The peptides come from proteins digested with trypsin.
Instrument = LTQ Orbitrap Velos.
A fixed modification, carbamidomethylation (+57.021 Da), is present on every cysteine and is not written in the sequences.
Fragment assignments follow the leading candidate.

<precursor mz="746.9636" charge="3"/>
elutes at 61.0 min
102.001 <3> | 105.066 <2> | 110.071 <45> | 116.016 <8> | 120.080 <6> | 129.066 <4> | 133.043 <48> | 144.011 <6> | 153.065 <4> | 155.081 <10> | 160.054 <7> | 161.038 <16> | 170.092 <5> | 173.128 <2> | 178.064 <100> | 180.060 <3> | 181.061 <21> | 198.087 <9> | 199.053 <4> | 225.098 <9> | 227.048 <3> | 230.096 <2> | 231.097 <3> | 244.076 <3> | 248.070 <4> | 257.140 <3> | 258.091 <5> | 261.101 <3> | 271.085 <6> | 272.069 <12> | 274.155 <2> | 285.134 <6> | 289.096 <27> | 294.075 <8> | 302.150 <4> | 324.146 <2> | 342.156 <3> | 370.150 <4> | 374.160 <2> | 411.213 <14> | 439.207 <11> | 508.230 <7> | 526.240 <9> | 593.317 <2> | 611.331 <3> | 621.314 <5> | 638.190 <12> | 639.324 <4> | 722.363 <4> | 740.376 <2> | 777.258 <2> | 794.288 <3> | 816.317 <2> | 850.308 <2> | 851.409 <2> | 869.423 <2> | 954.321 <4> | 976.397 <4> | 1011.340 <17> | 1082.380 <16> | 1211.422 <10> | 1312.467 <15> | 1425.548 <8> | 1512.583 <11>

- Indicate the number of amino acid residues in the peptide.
  19 residues in total.

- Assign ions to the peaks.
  {"294.08": "y2+", "638.19": "y5+", "794.29": "y6+", "954.32": "y7+", "1011.34": "y8+", "1082.38": "y9+", "1211.42": "y10+", "1312.47": "y11+", "1425.55": "y12+", "1512.58": "y13+", "289.10": "b2+", "777.26": "y6-NH3+", "816.32": "y14-H2O++", "271.09": "b2-H2O+", "272.07": "b2-NH3+", "133.04": "a1+", "261.10": "a2+", "129.07": "int(AG)", "155.08": "int(PG)", "225.10": "int(HS)", "230.10": "int(PC-CO)", "231.10": "int(TE)", "248.07": "int(CS)", "257.14": "int(FH-CO)", "258.09": "int(PC)", "285.13": "int(FH)", "302.15": "int(PGF)", "342.16": "int(GFH)", "374.16": "int(GCR)", "439.21": "int(PGFH)", "526.24": "int(PGFHS)", "639.32": "int(PGFHSL)", "110.07": "imm. H", "120.08": "imm. F"}

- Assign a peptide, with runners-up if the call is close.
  {"CQPGFHSLTEAGCRPCSCD": "confident"}

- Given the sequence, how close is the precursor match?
  -0.9 ppm, based on a calculated m/z of 746.9643.

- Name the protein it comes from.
  Laminin subunit gamma-1 (Lamc1, P02468), residues 428 to 446.

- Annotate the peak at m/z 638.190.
  Ion: y5+. m/z: 638.190. Corresponds to the last 5 residues (PCSCD), charge 1+.